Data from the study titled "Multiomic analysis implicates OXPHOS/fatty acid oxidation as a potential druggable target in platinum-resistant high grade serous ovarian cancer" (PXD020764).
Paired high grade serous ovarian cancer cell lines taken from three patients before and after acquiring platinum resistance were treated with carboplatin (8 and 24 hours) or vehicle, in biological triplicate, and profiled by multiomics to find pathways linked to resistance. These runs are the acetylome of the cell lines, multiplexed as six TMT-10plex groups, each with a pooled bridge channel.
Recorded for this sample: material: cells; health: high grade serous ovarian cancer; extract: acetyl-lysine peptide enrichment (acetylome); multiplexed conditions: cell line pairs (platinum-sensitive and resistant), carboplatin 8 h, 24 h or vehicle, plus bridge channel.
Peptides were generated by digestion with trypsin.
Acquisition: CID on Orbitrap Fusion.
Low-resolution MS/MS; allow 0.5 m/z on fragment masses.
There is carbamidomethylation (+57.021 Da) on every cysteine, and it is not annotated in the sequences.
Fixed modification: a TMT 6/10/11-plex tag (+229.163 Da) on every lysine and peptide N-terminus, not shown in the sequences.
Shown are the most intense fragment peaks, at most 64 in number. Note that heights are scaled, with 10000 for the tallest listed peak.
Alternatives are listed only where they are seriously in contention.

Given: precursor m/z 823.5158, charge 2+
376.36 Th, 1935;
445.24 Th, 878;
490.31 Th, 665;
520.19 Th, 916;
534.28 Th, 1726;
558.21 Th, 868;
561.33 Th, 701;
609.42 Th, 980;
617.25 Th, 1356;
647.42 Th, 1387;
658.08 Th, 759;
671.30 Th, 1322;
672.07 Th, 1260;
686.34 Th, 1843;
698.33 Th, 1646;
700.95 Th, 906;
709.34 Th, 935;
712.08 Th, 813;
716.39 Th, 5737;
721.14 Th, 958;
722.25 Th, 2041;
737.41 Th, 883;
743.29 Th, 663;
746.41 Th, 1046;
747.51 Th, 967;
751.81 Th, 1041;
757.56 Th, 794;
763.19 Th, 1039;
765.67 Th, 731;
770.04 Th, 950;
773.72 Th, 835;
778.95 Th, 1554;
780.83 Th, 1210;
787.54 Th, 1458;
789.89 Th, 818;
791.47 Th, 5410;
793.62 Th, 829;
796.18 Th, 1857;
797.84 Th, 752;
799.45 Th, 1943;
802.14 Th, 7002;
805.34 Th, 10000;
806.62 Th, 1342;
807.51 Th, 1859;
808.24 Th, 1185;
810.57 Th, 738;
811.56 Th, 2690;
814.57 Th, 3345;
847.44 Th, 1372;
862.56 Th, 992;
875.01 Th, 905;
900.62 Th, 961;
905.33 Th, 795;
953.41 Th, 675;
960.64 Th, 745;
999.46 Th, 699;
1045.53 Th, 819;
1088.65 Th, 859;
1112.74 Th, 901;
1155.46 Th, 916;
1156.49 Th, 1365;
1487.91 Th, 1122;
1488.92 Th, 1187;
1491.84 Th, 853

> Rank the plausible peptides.
SQLQITVISAK
Posterior probability: 99%

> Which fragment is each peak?
y1 = 376.36, b2 = 445.24, y3 = 534.28, b3 = 558.21, y4 = 647.42, b4 = 686.34, y5 = 746.41, b5 = 799.45, precursor-H2O(2+) = 814.57, y6 = 847.44, b6 = 900.62, y7 = 960.64, b7 = 999.46, y8 = 1088.65, b8 = 1112.74

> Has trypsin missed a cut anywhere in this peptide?
None present.